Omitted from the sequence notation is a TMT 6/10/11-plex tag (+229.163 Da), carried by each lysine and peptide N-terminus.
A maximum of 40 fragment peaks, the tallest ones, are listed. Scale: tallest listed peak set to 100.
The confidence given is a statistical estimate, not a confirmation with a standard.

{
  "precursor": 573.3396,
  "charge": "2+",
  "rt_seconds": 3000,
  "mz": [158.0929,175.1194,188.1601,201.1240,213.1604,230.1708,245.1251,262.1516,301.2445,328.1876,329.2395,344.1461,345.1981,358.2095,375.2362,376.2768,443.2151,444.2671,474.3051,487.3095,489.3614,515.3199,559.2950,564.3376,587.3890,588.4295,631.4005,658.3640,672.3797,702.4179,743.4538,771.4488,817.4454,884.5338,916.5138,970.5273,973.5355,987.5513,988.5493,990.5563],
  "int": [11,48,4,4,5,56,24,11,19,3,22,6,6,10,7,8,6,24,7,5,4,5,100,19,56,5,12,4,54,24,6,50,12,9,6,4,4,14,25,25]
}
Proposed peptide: VDDIVISR
Certainty: 99%
Other candidates: nothing close
Modified residues: only the fixed ones
Elemental formula: C47[13C]4H89N12[15N]O16
Theoretical neutral mass: 1144.6655 Da
Precursor error: -0.7 ppm
Matched intensity: 82%
Backbone bonds with an ion: 7 of 7
Order not shown by the fragments: none
Matched peaks: 158.0929 is y(1)-NH3 | 175.1194 is y(1) | 201.1240 is int IS | 213.1604 is int IV | 230.1708 is whole tag | 245.1251 is y(2)-NH3 | 262.1516 is y(2) | 301.2445 is a(1) | 328.1876 is int DIV | 329.2395 is b(1) | 344.1461 is int DDI | 358.2095 is y(3)-NH3 | 375.2362 is y(3) | 443.2151 is int DDIV | 444.2671 is b(2) | 474.3051 is y(4) | 559.2950 is b(3) | 564.3376 is parent-H2O++ | 587.3890 is y(5) | 672.3797 is b(4) | 702.4179 is y(6) | 743.4538 is a(5) | 771.4488 is b(5) | 817.4454 is y(7) | 884.5338 is b(6)

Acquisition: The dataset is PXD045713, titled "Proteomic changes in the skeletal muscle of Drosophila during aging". The sample was taken from Drosophila melanogaster. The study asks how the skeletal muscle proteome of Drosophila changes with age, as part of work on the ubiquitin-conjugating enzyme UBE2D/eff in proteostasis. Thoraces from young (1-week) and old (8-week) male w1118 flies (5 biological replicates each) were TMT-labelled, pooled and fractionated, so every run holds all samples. Cleaved with trypsin. Instrument used: Orbitrap Fusion. Fragmentation used: HCD.